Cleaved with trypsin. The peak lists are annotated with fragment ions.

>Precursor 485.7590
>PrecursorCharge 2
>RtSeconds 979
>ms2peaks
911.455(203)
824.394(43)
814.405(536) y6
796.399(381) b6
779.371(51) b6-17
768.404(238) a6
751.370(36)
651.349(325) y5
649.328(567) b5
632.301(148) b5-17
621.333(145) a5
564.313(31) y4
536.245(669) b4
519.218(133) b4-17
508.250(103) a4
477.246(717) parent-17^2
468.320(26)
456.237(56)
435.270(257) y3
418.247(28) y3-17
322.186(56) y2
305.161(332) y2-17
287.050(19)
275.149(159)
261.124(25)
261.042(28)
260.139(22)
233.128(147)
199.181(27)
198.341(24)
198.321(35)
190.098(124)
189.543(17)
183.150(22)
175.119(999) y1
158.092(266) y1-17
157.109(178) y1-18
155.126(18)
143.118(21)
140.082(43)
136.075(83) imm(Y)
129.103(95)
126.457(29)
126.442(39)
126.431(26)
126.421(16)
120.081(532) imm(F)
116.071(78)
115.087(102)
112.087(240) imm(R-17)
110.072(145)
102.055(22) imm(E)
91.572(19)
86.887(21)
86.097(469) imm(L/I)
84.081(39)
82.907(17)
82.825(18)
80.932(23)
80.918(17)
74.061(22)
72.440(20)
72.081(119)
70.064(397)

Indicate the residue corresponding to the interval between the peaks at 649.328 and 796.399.
Gap 147.071: phenylalanine (F), residue mass 147.068.

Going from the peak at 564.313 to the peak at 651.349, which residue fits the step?
The spacing comes out at 87.036. That corresponds to serine (S), residue mass 87.032.

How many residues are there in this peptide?
Number of residues: 7.

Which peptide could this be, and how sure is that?
- RYSEIFR, 99%

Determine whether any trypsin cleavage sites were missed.
Uncut after R1; total 1.